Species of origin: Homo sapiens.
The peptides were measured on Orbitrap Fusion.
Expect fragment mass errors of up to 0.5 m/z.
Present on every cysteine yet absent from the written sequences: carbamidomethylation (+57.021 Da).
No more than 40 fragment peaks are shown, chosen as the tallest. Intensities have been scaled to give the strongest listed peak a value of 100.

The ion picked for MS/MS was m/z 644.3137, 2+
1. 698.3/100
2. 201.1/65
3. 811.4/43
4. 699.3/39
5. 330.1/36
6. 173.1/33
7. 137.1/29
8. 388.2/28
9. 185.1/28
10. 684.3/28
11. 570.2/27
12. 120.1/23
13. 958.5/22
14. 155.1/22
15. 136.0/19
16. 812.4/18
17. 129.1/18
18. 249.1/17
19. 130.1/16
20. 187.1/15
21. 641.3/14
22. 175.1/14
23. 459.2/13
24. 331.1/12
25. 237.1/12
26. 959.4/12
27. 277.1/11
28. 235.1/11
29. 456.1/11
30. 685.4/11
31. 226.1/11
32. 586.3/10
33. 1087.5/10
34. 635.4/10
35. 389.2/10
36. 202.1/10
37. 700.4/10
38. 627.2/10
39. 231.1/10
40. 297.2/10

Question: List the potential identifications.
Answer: AEEFIGAGEQAR(+10) (confidence 0.99)

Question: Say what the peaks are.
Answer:
m/z 185.1: y(1)
m/z 570.2: y(5)
m/z 641.3: y(6)
m/z 698.3: y(7)
m/z 811.4: y(8)
m/z 958.5: y(9)
m/z 1087.5: y(10)
m/z 201.1: b(2)
m/z 330.1: b(3)
m/z 459.2: b(4)-H2O
m/z 173.1: a(2)
m/z 635.4: p-H2O++
m/z 120.1: imm(F)
m/z 699.3: y(7) 13C
m/z 812.4: y(8) 13C
m/z 959.4: y(9) 13C